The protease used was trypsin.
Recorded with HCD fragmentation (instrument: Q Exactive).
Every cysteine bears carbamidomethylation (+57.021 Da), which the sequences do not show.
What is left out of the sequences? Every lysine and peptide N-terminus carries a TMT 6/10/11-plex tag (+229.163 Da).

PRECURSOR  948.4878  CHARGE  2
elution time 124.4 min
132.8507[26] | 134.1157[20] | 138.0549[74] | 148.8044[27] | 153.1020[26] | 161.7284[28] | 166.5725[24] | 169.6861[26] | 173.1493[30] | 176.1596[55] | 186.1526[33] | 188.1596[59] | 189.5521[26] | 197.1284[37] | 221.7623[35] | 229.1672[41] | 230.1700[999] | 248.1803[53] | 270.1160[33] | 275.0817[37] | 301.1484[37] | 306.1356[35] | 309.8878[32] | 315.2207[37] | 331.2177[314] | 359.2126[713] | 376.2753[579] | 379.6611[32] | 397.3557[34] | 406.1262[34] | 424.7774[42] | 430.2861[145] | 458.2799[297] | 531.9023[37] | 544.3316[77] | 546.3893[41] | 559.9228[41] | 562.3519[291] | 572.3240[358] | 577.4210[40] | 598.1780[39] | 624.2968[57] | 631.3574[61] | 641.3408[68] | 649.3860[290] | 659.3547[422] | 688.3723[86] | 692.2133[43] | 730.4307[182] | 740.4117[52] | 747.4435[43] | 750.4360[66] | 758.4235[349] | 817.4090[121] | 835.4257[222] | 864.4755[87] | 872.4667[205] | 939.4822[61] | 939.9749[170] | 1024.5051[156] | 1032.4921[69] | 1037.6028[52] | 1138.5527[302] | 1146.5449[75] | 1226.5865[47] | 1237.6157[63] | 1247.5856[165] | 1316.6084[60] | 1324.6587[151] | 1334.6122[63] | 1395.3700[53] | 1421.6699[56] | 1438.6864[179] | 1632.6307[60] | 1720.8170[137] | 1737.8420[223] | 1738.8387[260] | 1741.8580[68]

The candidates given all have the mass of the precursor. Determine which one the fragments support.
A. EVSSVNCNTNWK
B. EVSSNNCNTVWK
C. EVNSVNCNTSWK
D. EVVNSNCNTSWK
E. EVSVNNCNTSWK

Option: C; peptide: EVNSVNCNTSWK.

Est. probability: 99%
Annotation: 376.2753 y1+ | 562.3519 y2+ | 649.3860 y3+ | 750.4360 y4+ | 864.4755 y5+ | 1024.5051 y6+ | 1138.5527 y7+ | 1237.6157 y8+ | 1324.6587 y9+ | 1438.6864 y10+ | 359.2126 b1+ | 458.2799 b2+ | 572.3240 b3+ | 659.3547 b4+ | 758.4235 b5+ | 872.4667 b6+ | 1032.4921 b7+ | 1146.5449 b8+ | 1247.5856 b9+ | 1334.6122 b10+ | 1421.6699 y10-NH3+ | 641.3408 b4-H2O+ | 740.4117 b5-H2O+ | 1316.6084 b10-H2O+ | 331.2177 a1+ | 430.2861 a2+ | 544.3316 a3+ | 631.3574 a4+ | 730.4307 a5+ | 939.4822 parent-H2O++ | 939.9749 parent-NH3++ | 275.0817 internal NC | 301.1484 internal VNS | 230.1700 cleaved tag